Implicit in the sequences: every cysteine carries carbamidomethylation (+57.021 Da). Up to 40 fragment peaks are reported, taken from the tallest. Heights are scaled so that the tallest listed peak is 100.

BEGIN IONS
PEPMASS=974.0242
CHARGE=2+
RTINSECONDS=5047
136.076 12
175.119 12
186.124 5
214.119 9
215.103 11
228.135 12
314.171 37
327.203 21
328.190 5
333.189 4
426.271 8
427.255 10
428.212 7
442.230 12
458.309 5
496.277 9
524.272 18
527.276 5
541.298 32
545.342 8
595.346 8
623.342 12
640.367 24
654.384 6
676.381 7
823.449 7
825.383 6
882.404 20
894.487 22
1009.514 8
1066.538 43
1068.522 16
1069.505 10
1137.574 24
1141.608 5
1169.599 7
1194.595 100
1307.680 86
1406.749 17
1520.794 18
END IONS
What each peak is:
  175.119 y1
  186.124 NV-CO internal
  214.119 NV internal
  215.103 b2
  228.135 LN internal
  314.171 b3
  327.203 VLN internal
  328.190 DVL internal
  426.271 VLNV internal
  427.255 b4
  442.230 DVLN internal
  458.309 y4
  524.272 b5-NH3
  541.298 b5
  545.342 y5
  623.342 b6-NH3
  640.367 b6
  676.381 y6
  823.449 y7
  894.487 y8
  1009.514 y9
  1066.538 y10
  1137.574 y11
  1194.595 y12
  1307.680 y13
  1406.749 y14
  1520.794 y15
Candidate: VDVLNVLGAGDAFMSGLLR
Conf.: high, 99%
Alternative assignments: none
Elemental formula: C86H143N23O26S
Error: +2.2 ppm
Matched intensity: 83%
Bonds covered: 15 of 18
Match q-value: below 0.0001
Protein's organism: Photorhabdus laumondii
Measured neutral mass: 1946.034 Da
Order not fixed by the main ion series: V1-D2, G16-L18

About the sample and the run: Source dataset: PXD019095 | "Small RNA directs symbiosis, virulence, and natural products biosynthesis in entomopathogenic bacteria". The sample analysed here came from Photorhabdus laumondii. Proteolytic enzyme: trypsin. The mass spectrometer used for acquisition was Q Exactive.